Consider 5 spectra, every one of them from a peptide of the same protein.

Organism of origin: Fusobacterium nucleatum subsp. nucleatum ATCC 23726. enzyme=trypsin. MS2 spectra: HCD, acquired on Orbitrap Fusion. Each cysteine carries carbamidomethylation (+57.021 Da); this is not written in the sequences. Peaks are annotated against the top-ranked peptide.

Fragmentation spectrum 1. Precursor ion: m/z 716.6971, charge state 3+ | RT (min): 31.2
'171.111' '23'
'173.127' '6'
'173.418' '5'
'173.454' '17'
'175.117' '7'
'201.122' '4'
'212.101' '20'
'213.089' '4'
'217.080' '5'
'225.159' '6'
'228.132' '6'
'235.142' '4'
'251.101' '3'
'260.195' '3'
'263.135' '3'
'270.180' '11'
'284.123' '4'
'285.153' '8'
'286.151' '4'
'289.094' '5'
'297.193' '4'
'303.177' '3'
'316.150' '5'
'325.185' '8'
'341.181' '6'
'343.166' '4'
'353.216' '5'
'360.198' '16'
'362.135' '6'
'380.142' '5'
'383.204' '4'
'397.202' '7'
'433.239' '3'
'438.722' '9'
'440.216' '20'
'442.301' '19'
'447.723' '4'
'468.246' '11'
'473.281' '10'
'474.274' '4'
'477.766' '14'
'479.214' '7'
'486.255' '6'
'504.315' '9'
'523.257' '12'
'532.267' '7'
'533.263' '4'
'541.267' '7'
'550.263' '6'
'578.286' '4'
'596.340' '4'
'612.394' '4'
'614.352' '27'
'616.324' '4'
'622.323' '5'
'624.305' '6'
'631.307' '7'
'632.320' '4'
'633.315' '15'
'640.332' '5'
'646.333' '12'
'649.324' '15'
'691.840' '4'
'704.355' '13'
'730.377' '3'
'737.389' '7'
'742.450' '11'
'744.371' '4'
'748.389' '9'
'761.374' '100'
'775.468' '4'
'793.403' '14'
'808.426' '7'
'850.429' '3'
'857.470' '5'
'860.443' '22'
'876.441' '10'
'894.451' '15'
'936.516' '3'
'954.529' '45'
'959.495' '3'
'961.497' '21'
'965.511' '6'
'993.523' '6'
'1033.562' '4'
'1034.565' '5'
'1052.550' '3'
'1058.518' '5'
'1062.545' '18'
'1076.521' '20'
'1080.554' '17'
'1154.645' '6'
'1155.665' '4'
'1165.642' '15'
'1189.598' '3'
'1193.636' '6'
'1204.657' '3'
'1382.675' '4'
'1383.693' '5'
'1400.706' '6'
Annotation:
mz,ion
175.117,y1 +R
303.177,y2 +Q
360.198,y3 +G
473.281,y4 +I
633.315,y5 +C
704.355,y6 +A
761.374,y7 +G
860.443,y8 +V
961.497,y9 +T
1076.521,y10 +D
1189.598,y11 +I
1400.706,y13 +PN
171.111,b2 +VA
270.180,b3 +V
433.239,b4 +Y
649.324,b6 +SE
748.389,b7 +V
959.495,b9 +PN
286.151,y2-17
343.166,y3-17
1058.518,y10-18
1382.675,y13-18
1383.693,y13-17
691.840,y13-18^2
631.307,b6-18
730.377,b7-18
316.150,internal-SEV
325.185,internal-PNI
440.216,internal-EVPN
479.214,internal-VYSE
640.332,internal-PNIDTV
ID: VAVYSEVPNIDTVGACIGQR
Est. probability: 99%

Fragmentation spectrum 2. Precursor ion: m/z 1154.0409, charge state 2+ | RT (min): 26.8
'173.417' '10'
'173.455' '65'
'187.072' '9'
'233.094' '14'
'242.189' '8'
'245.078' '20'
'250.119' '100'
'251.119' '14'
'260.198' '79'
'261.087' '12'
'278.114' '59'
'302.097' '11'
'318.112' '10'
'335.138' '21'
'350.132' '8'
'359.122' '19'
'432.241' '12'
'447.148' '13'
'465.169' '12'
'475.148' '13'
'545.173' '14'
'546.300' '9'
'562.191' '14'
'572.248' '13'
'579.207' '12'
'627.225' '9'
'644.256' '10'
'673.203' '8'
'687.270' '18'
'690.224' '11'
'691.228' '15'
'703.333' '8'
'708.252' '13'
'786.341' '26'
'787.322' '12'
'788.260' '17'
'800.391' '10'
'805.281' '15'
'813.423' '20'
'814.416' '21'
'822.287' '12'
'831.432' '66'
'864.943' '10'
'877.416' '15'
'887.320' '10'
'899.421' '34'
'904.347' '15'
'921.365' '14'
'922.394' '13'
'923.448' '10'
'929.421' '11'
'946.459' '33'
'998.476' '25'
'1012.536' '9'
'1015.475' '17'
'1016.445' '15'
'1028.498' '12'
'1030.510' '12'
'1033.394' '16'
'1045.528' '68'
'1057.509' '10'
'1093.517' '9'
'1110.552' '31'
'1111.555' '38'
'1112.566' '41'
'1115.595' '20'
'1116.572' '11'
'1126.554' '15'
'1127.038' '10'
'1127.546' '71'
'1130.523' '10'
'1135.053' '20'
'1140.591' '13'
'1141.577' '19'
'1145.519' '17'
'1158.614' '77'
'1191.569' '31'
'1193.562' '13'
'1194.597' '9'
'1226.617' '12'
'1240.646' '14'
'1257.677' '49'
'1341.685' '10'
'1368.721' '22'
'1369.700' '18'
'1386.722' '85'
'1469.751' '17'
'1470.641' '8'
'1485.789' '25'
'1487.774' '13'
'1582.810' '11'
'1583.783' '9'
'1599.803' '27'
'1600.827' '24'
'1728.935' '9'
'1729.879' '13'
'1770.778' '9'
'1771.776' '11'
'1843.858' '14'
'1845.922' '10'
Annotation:
mz,ion
260.198,y2 +IK
432.241,y4 +GD
831.432,y7 +REN
946.459,y8 +D
1045.528,y9 +V
1158.614,y10 +I
1257.677,y11 +V
1386.722,y12 +E
1485.789,y13 +V
864.943,y15^2 +EN
1015.475,y18^2 +GED
278.114,b2 +NY
335.138,b3 +G
579.207,b5 +ED
708.252,b6 +E
822.287,b7 +N
921.365,b8 +V
813.423,y7-18
814.416,y7-17
929.421,y8-17
1028.498,y9-17
1140.591,y10-18
1141.577,y10-17
1240.646,y11-17
1368.721,y12-18
1369.700,y12-17
1582.810,y14-17
261.087,b2-17
318.112,b3-17
447.148,b4-17
691.228,b6-17
904.347,b8-17
250.119,a2
1145.519,prec-17^2
187.072,internal-GE
245.078,internal-ED
302.097,internal-GED
359.122,internal-DEN
ID: NYGEDENVEVIVDRENGDIK
Est. probability: 99%

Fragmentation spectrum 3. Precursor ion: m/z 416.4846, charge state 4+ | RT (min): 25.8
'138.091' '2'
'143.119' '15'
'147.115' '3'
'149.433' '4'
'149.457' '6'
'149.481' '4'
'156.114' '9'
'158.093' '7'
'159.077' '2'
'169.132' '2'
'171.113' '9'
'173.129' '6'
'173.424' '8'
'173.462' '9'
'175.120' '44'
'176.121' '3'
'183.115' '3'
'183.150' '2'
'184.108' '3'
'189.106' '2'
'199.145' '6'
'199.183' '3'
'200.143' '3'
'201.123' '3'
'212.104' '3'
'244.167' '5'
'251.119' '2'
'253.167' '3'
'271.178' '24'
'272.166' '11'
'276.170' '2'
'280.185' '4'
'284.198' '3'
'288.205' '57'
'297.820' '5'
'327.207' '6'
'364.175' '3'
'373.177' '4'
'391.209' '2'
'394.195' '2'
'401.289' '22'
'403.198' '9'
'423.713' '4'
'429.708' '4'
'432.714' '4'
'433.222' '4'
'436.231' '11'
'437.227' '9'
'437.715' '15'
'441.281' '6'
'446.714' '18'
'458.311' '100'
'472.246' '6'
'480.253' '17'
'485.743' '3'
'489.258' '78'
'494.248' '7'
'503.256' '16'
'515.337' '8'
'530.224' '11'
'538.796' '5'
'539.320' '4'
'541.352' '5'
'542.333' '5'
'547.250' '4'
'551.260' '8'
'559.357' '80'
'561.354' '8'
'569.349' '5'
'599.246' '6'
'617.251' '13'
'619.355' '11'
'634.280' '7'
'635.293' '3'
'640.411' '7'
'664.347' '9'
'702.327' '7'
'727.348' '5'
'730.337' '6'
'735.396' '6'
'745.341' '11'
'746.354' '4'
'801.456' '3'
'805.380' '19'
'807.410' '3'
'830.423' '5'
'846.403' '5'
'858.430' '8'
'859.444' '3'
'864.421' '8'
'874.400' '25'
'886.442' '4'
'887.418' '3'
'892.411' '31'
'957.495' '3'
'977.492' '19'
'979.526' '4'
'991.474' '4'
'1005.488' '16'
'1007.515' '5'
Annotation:
mz,ion
175.120,y1 +R
288.205,y2 +I
401.289,y3 +I
458.311,y4 +G
559.357,y5 +T
280.185,y5^2
276.170,b2 +FK
805.380,b6
403.198,b6^2
892.411,b7 +S
446.714,b7^2
503.256,b8^2 +I
158.093,y1-17
271.178,y2-17
441.281,y4-17
541.352,y5-18
542.333,y5-17
640.411,y6-18
394.195,b6-18^2
874.400,b7-18
437.715,b7-18^2
494.248,b8-18^2
864.421,a7
143.119,internal-GI-28
159.077,internal-TG
171.113,internal-GI
173.129,internal-SI-28
183.115,internal-SI-18
201.123,internal-SI
284.198,internal-GII
530.224,internal-ERED
ID: FKEREDSIVTGIIR
Est. probability: 99%

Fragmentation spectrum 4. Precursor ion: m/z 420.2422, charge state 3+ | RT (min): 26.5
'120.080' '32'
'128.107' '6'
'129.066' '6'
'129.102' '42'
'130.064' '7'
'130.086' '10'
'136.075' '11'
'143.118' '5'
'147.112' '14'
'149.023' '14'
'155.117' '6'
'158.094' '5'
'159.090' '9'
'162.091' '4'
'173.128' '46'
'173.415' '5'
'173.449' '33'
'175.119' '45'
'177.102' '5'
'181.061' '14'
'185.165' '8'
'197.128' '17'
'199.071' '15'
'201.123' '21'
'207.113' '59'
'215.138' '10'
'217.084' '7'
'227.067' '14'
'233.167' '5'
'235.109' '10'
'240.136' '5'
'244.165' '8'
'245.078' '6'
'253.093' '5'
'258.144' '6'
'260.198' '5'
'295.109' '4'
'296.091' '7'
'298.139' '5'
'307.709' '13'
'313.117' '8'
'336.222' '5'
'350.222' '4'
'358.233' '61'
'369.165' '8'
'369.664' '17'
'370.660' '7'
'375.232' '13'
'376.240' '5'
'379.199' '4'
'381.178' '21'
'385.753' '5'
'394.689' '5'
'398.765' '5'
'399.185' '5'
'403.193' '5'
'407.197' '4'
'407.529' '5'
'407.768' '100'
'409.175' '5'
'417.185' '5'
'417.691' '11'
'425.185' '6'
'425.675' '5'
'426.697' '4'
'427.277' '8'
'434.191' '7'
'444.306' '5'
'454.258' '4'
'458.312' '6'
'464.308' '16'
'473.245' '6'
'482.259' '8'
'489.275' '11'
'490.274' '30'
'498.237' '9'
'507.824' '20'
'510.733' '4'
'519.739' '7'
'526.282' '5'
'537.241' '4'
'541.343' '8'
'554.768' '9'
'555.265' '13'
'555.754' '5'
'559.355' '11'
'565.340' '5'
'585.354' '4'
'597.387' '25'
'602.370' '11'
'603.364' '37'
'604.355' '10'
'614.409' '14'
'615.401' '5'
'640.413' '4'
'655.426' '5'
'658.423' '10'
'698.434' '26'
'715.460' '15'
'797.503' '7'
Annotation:
mz,ion
175.119,y1 +R
444.306,y3 +IR
614.409,y5 +GI
307.709,y5^2
715.460,y6 +T
358.233,y6^2
407.768,y7^2 +V
464.308,y8^2 +I
507.824,y9^2 +S
565.340,y10^2 +D
245.078,b2 +ED
158.094,y1-17
427.277,y3-17
597.387,y5-17
698.434,y6-17
797.503,y7-17
398.765,y7-18^2
227.067,b2-18
217.084,a2
240.136,internal-VTG-18
258.144,internal-VTG
ID: EDSIVTGIIRR
Est. probability: 99%

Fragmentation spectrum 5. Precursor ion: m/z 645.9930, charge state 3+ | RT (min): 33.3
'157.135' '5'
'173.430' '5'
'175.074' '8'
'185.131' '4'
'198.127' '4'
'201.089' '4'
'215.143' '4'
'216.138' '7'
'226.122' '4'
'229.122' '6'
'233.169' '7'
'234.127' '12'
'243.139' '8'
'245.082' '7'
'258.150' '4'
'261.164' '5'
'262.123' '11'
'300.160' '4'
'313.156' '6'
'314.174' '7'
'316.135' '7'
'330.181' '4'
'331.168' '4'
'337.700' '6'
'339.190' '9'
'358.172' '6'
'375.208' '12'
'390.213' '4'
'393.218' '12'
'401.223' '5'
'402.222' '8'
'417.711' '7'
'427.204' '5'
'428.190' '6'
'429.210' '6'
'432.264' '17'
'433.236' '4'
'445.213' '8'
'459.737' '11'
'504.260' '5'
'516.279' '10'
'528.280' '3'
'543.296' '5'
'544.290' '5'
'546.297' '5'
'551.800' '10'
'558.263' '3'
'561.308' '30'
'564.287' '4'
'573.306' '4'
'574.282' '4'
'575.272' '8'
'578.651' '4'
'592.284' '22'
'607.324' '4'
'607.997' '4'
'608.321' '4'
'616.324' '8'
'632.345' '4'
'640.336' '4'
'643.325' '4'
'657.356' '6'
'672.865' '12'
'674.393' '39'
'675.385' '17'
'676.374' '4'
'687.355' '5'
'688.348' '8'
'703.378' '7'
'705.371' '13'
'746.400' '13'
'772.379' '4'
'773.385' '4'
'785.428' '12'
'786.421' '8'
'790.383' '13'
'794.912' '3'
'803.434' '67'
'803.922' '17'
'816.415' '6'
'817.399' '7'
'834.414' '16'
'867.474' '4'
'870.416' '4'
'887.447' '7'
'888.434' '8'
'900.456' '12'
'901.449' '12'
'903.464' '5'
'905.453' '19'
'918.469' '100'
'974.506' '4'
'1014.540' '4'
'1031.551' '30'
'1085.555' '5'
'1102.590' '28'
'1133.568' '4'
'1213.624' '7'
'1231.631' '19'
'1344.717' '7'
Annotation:
mz,ion
432.264,y3 +REK
561.308,y4 +E
674.393,y5 +L
337.700,y5^2
803.434,y6 +E
402.222,y6^2
918.469,y7 +D
459.737,y7^2
1031.551,y8 +L
516.279,y8^2
1102.590,y9 +A
551.800,y9^2
1231.631,y10 +E
616.324,y10^2
1344.717,y11 +L
672.865,y11^2
746.400,y12^2 +F
867.474,y14^2 +KN
578.651,y14^3
331.168,b3 +DSK
445.213,b4 +N
592.284,b5 +F
705.371,b6 +L
834.414,b7 +E
417.711,b7^2
905.453,b8 +A
1133.568,b10 +LD
688.348,b12^2 +EL
258.150,y2-18
543.296,y4-18
544.290,y4-17
785.428,y6-18
786.421,y6-17
393.218,y6-18^2
900.456,y7-18
901.449,y7-17
1014.540,y8-17
1085.555,y9-17
1213.624,y10-18
607.324,y10-18^2
794.912,y13-17^2
313.156,b3-18
427.204,b4-18
428.190,b4-17
687.355,b6-18
817.399,b7-17
887.447,b8-18
888.434,b8-17
175.074,a2
564.287,a5
640.336,prec-17^3
157.135,internal-AL-28
185.131,internal-AL
198.127,internal-SK-18
201.089,internal-EA
215.143,internal-LE-28
216.138,internal-SK
229.122,internal-LD
233.169,internal-FL-28
234.127,internal-NF-28
243.139,internal-LE
245.082,internal-DE
261.164,internal-FL
262.123,internal-NF
300.160,internal-ALD
314.174,internal-LEA
330.181,internal-SKN
375.208,internal-NFL
ID: DSKNFLEALDELEREK
Est. probability: 99%

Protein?
Transcription termination/antitermination protein NusA (nusA, D5RDJ3).

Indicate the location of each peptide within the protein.
DSKNFLEALDELEREK (5-20), NYGEDENVEVIVDRENGDIK (42-61), FKEREDSIVTGIIR (136-149), EDSIVTGIIRR (140-150), VAVYSEVPNIDTVGACIGQR (242-261).

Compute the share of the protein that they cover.
20% of the sequence (71 out of 357 residues).